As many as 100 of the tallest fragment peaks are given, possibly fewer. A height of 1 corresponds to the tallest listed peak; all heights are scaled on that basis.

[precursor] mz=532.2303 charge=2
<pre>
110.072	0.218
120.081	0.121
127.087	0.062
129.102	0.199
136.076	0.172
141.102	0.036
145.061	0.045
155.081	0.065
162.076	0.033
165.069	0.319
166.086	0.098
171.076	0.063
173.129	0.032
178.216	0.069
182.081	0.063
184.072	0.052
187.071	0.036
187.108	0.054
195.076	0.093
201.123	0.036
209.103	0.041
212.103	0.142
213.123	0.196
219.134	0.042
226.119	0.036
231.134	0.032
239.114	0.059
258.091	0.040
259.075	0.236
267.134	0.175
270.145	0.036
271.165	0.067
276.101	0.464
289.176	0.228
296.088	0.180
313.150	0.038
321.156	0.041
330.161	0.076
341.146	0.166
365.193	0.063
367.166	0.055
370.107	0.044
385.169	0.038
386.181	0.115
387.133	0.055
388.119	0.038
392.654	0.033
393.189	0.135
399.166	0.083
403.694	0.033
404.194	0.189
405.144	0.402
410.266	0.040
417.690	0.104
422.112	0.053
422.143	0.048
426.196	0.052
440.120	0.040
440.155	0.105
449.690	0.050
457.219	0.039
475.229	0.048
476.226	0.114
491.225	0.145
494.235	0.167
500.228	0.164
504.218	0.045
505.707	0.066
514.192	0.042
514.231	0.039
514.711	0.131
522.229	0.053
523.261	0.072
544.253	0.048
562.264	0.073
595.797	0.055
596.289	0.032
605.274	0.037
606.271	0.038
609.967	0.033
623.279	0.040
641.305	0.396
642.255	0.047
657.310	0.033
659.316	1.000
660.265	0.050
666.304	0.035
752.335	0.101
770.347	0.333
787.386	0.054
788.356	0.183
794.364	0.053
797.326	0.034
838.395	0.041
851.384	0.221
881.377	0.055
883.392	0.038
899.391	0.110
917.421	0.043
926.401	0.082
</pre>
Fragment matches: 110.072 H immonium, 120.081 F immonium, 166.086 y1, 209.103 internal AH, 212.103 b2-CH4SO, 239.114 internal HT, 258.091 b2-H2O, 259.075 b2-NH3, 267.134 y2, 276.101 b2, 321.156 y6-H2O++, 330.161 y6++, 341.146 b3-CH4SO, 385.169 internal EPSA, 386.181 y3-H2O, 387.133 b3-H2O, 388.119 b3-NH3, 393.189 internal PSAH, 399.166 b7++, 404.194 y3, 405.144 b3, 449.690 b8++, 457.219 y4-H2O, 475.229 y4, 494.235 internal PSAHT, 500.228 p-CH4SO++, 544.253 y5-H2O, 562.264 y5, 641.305 y6-H2O, 642.255 b6-H2O, 659.316 y6, 660.265 b6, 770.347 y7-H2O, 788.356 y7, 797.326 b7, 899.391 y8-NH3
Match: M[Oxidation]QEPSAHTF
Probability: 0.99
Mods: oxidation on M1
Theoretical neutral mass: 1062.4440 Da
Mass error: +1.9 ppm
Matched intensity: 55%
Bonds covered: 7 of 8
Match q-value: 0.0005
Protein: Regulator of G-protein signaling 19 (RGS19, P49795)
Location: 169-177

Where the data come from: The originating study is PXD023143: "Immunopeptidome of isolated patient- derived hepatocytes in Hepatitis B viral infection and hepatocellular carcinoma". This one is from Homo sapiens. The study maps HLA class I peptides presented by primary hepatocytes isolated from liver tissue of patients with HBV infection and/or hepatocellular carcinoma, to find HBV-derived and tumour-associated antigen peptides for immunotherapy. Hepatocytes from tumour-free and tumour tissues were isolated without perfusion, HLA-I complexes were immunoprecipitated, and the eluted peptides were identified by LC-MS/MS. Sample details: extract: HLA-I bound peptides (immunoprecipitation). Protease: none. Setup: Orbitrap Fusion Lumos, HCD.